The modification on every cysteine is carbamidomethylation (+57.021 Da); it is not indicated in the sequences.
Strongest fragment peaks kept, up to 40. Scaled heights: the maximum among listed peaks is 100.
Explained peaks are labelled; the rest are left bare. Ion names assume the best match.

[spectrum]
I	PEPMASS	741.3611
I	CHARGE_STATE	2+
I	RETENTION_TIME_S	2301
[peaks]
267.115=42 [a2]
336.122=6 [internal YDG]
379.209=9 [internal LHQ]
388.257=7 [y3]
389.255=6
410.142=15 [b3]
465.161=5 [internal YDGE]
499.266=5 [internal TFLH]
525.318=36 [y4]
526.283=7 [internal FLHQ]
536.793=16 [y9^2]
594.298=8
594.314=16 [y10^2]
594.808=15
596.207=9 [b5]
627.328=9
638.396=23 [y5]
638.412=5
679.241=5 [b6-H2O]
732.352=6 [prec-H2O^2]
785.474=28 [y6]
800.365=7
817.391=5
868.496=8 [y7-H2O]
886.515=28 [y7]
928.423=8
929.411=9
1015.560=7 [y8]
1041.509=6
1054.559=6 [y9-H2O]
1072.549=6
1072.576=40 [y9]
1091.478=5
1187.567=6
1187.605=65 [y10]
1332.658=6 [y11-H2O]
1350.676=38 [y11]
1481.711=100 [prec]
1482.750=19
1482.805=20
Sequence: MYDGETFLHQIK (0.99)
Mods: none
Theoretical neutral mass: 1480.7021 Da
Error: +3.8 ppm
Explained intensity: 80%
Bond coverage: 9 of 11
Neutral mass: 1480.708 Da

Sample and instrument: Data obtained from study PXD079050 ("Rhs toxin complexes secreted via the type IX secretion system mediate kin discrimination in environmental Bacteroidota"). The specimen is from Chryseobacterium nematophagum. Protein cleavage by trypsin. Instrument of acquisition: timsTOF HT.